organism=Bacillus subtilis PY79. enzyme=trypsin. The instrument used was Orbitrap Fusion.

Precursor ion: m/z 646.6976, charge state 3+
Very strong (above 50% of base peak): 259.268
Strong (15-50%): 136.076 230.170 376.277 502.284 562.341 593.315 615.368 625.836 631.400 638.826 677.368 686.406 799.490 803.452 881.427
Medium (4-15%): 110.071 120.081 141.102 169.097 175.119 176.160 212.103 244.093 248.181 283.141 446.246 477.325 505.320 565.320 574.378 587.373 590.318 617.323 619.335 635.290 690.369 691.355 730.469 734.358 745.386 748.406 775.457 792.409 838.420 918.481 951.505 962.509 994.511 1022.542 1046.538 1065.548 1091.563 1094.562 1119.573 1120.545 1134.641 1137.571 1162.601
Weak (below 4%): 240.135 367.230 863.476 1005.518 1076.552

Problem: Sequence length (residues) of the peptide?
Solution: 13 residues in total.

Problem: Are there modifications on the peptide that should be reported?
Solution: Yes, this peptide has a TMT 6/10/11-plex tag on the N-terminus and a TMT 6/10/11-plex tag on K13.

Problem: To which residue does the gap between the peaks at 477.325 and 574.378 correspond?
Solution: Taking the difference yields 97.053, in agreement with proline (P), residue mass 97.053.

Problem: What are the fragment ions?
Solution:
y1 +K[TMT6plex]: 376.277
y2 +T: 477.325
y3 +P: 574.378
y4 +G: 631.400
y5 +V: 730.469
b2 +[TMT6plex]-ES: 446.246
b3 +F: 593.315
b4 +P: 690.369
b5 +L: 803.452
a3: 565.320
a5: 775.457
imm F: 120.081
imm Y: 136.076
intact tag: 230.170

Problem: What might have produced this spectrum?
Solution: [TMT6plex]-ESFPLNQYVGPTK[TMT6plex]
Match confidence: confident
Probably mixed in: [TMT6plex]-SANIALINYADGEK[TMT6plex] [z=3] - b3 502.284, y2 505.320, y3 562.341, b4 615.368, y4 677.368, b5 686.406, y5 748.406, b6 799.490